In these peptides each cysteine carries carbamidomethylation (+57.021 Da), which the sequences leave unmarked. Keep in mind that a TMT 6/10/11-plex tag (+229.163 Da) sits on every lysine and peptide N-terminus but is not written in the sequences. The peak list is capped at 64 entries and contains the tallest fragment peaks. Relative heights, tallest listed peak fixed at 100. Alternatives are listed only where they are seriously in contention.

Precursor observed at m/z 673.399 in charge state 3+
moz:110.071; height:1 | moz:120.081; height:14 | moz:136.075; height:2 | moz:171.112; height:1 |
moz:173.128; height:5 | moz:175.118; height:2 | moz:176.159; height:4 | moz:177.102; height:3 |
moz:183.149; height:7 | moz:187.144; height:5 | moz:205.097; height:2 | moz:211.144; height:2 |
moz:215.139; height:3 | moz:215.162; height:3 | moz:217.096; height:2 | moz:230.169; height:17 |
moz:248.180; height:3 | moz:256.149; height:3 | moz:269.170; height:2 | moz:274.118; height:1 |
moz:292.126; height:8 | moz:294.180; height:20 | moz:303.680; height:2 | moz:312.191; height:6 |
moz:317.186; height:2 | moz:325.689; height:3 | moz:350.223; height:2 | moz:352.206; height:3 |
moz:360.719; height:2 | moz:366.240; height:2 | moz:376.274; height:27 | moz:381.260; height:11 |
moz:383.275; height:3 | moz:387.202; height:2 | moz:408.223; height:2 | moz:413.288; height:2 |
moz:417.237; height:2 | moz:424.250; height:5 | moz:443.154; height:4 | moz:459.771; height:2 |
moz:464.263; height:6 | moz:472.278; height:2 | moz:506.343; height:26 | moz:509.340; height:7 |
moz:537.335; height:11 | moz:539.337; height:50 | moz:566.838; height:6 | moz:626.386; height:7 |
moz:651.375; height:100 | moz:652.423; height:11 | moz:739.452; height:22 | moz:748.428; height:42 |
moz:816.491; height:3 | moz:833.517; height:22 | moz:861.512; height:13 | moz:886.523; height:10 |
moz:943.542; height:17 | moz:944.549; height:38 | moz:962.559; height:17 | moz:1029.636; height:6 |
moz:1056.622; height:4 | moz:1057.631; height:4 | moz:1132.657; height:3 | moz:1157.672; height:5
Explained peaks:
651.375,b4
539.337,y2
748.428,b5
944.549,b7-H2O
376.274,y1
833.517,a6
739.452,y4
294.180,internal PLT-H2O
943.542,y6
962.559,b7
230.169,tag ion
120.081,Imm-F
861.512,b6
537.335,b3
652.423,y3
886.523,y5
292.126,internal GFS
183.149,internal PL-CO
509.340,a3
312.191,internal PLT
566.838,b9^2
1157.672,y8
424.250,b2
187.144,internal LT-CO
1057.631,b8-H2O
1056.622,y7
177.102,internal GF-CO
215.139,internal LT
1132.657,b9
136.075,Imm-Y
211.144,internal PL
317.186,b4-H2O^2
269.170,b3^2
472.278,y6^2
205.097,internal GF
171.112,internal GI
274.118,internal GFS-H2O
110.071,Imm-H
Suggested sequence: HGINPLTIGFSIYK [99%]
Order taken from the database: H1-G2

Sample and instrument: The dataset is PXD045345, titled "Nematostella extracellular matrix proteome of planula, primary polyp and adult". Sample organism: Nematostella vectensis. The sample: material: decellularized mesoglea (extracellular matrix). Digestion of the proteins employed trypsin. Source instrument: Q Exactive.